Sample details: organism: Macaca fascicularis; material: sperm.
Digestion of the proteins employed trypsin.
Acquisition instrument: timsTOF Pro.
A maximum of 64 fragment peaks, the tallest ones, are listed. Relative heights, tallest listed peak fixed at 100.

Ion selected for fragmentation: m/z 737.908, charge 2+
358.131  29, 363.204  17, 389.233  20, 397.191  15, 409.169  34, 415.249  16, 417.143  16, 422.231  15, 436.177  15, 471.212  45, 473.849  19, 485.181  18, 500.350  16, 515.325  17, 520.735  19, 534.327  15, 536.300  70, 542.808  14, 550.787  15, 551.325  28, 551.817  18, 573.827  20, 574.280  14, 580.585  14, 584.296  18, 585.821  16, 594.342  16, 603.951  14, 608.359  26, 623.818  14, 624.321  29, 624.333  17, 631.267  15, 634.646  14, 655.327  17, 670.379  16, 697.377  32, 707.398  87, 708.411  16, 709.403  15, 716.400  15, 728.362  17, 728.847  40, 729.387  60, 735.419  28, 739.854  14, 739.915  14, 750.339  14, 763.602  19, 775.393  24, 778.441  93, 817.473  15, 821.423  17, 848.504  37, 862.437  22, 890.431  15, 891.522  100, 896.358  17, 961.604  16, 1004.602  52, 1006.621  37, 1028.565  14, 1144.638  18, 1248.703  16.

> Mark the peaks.
m/z 891.522: y7
m/z 778.441: y6
m/z 707.398: y5
m/z 536.300: y4
m/z 729.387: prec-NH3++
m/z 1004.602: y8
m/z 471.212: b4
m/z 697.377: b6
m/z 358.131: int(NNE)
m/z 389.233: y3
m/z 584.296: b5

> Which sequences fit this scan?
LNNELLAK[+43.0058]FLEK, 90%

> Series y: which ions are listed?
y3, y4, y5, y6, y7 and y8.